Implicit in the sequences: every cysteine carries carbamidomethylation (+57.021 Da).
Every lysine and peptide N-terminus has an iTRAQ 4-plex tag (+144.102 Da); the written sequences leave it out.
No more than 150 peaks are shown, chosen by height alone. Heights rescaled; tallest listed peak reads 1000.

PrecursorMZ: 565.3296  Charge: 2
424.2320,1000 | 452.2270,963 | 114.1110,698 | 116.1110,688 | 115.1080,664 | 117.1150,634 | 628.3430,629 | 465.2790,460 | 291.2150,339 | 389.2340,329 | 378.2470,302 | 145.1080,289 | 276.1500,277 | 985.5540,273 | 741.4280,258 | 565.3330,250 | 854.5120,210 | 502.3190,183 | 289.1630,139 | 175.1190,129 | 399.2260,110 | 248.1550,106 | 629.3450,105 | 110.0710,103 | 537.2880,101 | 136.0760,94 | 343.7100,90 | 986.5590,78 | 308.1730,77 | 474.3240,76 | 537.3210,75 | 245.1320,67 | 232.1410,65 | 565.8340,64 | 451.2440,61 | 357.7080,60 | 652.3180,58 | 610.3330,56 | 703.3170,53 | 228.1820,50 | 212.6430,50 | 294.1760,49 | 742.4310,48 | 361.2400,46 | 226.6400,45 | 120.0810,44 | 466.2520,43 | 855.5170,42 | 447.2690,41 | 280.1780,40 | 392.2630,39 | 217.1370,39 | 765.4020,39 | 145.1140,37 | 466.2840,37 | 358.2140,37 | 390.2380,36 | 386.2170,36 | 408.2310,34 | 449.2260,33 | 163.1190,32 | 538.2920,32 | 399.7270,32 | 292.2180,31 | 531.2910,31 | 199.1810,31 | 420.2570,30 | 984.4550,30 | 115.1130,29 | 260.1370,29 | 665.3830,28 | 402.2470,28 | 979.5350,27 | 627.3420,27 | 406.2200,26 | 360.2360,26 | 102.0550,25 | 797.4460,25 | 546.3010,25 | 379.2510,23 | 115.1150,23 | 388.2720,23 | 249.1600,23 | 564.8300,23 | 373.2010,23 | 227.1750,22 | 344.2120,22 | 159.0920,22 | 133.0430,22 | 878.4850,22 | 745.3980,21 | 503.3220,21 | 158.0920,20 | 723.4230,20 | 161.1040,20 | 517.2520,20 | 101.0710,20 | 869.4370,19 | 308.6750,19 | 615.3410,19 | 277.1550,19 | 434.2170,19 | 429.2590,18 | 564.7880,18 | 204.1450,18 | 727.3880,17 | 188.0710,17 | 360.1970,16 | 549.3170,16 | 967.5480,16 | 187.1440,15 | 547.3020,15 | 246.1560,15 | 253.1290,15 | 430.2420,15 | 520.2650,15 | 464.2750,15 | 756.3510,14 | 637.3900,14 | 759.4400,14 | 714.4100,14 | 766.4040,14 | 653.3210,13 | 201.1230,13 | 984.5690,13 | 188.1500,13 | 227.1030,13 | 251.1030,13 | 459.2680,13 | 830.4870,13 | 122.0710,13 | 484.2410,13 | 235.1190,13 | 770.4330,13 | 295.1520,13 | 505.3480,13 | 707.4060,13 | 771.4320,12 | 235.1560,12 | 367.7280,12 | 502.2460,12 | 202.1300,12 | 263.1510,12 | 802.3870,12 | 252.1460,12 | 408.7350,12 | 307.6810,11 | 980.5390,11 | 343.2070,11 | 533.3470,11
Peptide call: MLIYSSK
Confidence: 98%
Alternative assignments: none found
Mods: only the fixed ones | Chemical formula: C46[13C]6H88N10[15N]2O13S | Theoretical neutral mass: 1128.6457 Da | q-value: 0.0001
Peak labels: 291.22 (y1) | 378.25 (y2) | 465.28 (y3) | 628.34 (y4) | 741.43 (y5) | 854.51 (y6) | 276.15 (b1) | 389.23 (b2) | 502.32 (b3) | 665.38 (b4) | 360.24 (y2-H2O) | 447.27 (y3-H2O) | 610.33 (y4-H2O) | 723.42 (y5-H2O) | 248.16 (a1) | 361.24 (a2) | 474.32 (a3) | 637.39 (a4) | 565.33 (precursor^2) | 390.24 (int. LIY) | 136.08 (Y immonium) | 145.11 (whole tag) | 114.11 (reporter) | 115.11 (reporter) | 115.11 (reporter) | 115.12 (reporter) | 116.11 (reporter) | 117.12 (reporter) | 249.16 (a1+i) | 277.16 (b1+i) | 292.22 (y1+i) | 379.25 (y2+i) | 466.28 (y3+i) | 503.32 (b3+i) | 565.83 (precursor^2+i) | 629.35 (y4+i) | 742.43 (y5+i) | 855.52 (y6+i)

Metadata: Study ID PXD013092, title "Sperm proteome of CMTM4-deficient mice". Sample source (organism): Mus musculus. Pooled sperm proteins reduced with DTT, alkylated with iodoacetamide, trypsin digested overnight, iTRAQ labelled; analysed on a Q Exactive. Experimental condition: material: sperm; itraq mix: Cmtm4 knockout and wild type. The protease used was trypsin. Instrument: Q Exactive.